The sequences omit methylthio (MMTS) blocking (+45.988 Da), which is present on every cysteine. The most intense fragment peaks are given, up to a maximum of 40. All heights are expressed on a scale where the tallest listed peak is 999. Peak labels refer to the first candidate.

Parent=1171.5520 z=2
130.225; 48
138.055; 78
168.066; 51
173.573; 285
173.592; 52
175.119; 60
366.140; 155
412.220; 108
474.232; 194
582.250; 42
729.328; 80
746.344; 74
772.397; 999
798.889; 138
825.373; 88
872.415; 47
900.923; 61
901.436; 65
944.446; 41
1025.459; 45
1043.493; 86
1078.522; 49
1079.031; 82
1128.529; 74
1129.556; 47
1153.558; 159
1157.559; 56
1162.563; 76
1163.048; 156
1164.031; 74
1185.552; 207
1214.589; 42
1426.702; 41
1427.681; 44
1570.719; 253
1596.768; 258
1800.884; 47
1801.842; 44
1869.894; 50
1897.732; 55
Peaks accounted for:
- 772.397: y7
- 1596.768: y16
- 1570.719: b17
- 1185.552: y12
- 474.232: y4
- 1163.048: p-17^2+
- 798.889: y16^2+
- 412.220: P(ox)GP(ox)K internal
- 1079.031: y22^2+ isotope
- 729.328: b8-17
- 1162.563: p-18^2+
- 1128.529: y11
- 746.344: b8
- 900.923: y18^2+
- 175.119: y1
- 1157.559: b12
- 1078.522: y22^2+
- 1800.884: y18
- 872.415: y17^2+
- 582.250: b7-17
- 1214.589: b13
- 944.446: y9
- 1426.702: y14
Proposed peptides: {"GEAGNIGFP(ox)GP(ox)KGPSGDP(ox)GKP(ox)GER": "uncertain, 40%"}

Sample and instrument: The sample derives from Mus musculus. Conditions of this sample: material: lacrimal gland; strain: BALB/c; health: healthy control; time: 38 weeks of age; extract: urea lysate, S-Trap tryptic digest. Digested with trypsin. Run on Orbitrap Fusion ETD, fragmented with HCD.